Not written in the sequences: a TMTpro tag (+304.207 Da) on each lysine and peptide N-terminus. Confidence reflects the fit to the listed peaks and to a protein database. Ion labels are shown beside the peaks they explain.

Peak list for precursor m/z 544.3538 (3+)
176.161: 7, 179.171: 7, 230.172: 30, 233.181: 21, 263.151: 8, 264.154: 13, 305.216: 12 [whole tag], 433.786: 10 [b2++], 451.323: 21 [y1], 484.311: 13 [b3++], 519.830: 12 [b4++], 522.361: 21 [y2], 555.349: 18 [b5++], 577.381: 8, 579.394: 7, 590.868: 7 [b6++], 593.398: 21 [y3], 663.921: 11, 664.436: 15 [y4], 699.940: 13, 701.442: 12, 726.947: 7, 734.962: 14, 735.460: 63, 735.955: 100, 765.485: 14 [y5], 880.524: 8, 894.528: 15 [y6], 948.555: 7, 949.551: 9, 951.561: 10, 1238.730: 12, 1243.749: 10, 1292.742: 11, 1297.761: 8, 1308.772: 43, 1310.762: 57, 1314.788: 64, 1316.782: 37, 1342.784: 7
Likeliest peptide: KETAAAK
Confidence in the match: near certain
Competing matches: none in contention
Mods: only the fixed ones
Chemical formula: C54[13C]21H130N12[15N]6O20
Monoisotopic mass: 1630.0235 Da
Error: +9.8 ppm
Backbone bonds with an ion: 6 of 6
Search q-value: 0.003
Protein: Ribonuclease pancreatic (RNASE1, P61823)
Residues: 27-33
Taxon: Bos taurus
Peptide ends: one end was not made by the enzyme

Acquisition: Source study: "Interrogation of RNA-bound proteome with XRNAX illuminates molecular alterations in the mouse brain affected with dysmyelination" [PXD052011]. Sample: Mus musculus. Trizol phase separation; XRNAX interphase extraction after 254 nm UV crosslinking, silica purification, RNase A; trypsin digestion, on-column TMT labelling, high-pH fractionation; nano-LC PepMap C18, Q Exactive HF-X, HCD, data-dependent acquisition. Sample conditions: material: whole brain. Digest: trypsin. Spectra were acquired by HCD fragmentation; the instrument was Q Exactive HF-X.